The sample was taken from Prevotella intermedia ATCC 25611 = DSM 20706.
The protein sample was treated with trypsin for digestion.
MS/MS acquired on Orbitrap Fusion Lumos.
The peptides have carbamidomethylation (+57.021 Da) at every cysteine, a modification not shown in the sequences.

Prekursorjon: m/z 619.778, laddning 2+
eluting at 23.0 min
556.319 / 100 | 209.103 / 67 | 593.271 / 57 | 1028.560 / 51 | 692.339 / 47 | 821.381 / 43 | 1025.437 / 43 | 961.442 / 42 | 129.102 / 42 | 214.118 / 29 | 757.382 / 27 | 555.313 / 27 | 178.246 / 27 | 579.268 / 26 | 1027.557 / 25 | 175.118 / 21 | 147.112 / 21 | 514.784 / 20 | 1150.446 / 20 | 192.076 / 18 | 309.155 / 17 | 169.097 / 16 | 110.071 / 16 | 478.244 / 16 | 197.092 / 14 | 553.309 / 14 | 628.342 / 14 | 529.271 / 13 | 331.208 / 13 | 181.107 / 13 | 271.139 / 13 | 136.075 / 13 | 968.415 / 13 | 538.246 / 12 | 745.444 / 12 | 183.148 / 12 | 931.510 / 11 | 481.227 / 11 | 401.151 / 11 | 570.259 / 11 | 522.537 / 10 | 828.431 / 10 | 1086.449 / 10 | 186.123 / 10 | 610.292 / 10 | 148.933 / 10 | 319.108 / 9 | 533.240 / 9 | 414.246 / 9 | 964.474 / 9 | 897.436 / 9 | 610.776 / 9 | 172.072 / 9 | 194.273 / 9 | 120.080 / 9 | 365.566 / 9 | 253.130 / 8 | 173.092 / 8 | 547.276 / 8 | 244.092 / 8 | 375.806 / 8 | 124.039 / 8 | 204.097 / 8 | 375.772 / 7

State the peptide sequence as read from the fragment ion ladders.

A precursor at m/z 619.778 with charge 2+ means a neutral mass of 1237.541 Da.

y series, C-terminal end first, starting from the mass of water plus a proton (19.018):
y1 175.118: +156.100 = R
y 331.208: +156.090 = a gap consistent with R, or G + V
y 478.244: +147.036 = M(+15.99)
y 593.271: +115.027 = D
y 692.339: +99.068 = V
y 821.381: +129.042 = E
y 968.415: +147.034 = M(+15.99)
y 1025.437: +57.022 = G
Last y ion to whole peptide (MH+): 213.11 = a gap consistent with G + R, or N + V

In the b series, reading runs from the N-terminus and begins at a proton (1.007):
b2 214.118: +213.111 = a gap consistent with G + R, or N + V
b3 271.139: +57.021 = G

That gives [gap 213.111]GM[Oxidation]EVDM[Oxidation][gap 156.090]R; these steps do not settle the rest.

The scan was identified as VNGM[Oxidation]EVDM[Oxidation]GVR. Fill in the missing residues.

213.111 = VN (calculated 213.111)
156.090 = GV (calculated 156.090)
Total: 1237.543 Da calculated, 1237.541 Da from the precursor.

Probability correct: 0.99
Explained peaks: y1+ at 175.12, y3+ at 331.21, y4+ at 478.24, y5+ at 593.27, y6+ at 692.34, y7+ at 821.38, y8+ at 968.42, y9+ at 1025.44, b2+ at 214.12, b3+ at 271.14, y4-CH4SO+ at 414.25, y5-CH4SO+ at 529.27, y6-CH4SO+ at 628.34, y7-CH4SO+ at 757.38, y9-CH4SO+ at 961.44, b2-NH3+ at 197.09, b3-H2O+ at 253.13, b4-NH3+ at 401.15, a2+ at 186.12, p-H2O++ at 610.78, internal NGM[Oxidation] at 319.11